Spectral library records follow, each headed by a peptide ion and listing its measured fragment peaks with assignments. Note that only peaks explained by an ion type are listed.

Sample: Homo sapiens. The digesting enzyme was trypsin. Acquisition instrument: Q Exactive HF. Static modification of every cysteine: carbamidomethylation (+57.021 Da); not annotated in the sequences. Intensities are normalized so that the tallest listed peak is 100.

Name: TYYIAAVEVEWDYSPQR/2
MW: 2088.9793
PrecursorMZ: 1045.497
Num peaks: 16
175.120 29 y1
185.091 22 internal SP
237.124 40 a2
265.119 66 b2
277.155 27 internal YI
400.231 51 y3
428.181 63 b3
487.263 43 y4
650.326 77 y5
765.347 34 y6
951.438 42 y7
1080.475 37 y8
1179.521 49 y9
1308.593 100 y10
1407.671 61 y11
1478.663 57 y12
Est. probability: 0.99

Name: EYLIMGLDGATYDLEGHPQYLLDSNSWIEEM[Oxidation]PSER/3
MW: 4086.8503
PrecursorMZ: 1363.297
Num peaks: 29
293.113 100 b2
388.186 36 b3-H2O
406.196 92 b3
488.246 33 y4
491.287 11 a4
501.271 17 b4-H2O
519.282 24 b4
571.283 9 y5-CH4SO
632.313 6 b5-H2O
635.282 14 y5
650.316 6 b5
689.338 7 b6-H2O
707.343 13 b6
764.324 11 y6
820.425 6 b7
893.363 17 y7
942.456 8 y8-CH4SO
1006.445 13 y8
1128.527 6 y9-CH4SO
1192.520 8 y9
1279.565 6 y10
1416.638 16 y12-CH4SO
1480.646 22 y12
1577.210 9 y27++
1595.658 10 y13
1634.724 6 y28++
1635.214 13 y28++ M+1
1708.764 6 y14
2146.014 21 y18-CH4SO
Est. probability: 0.99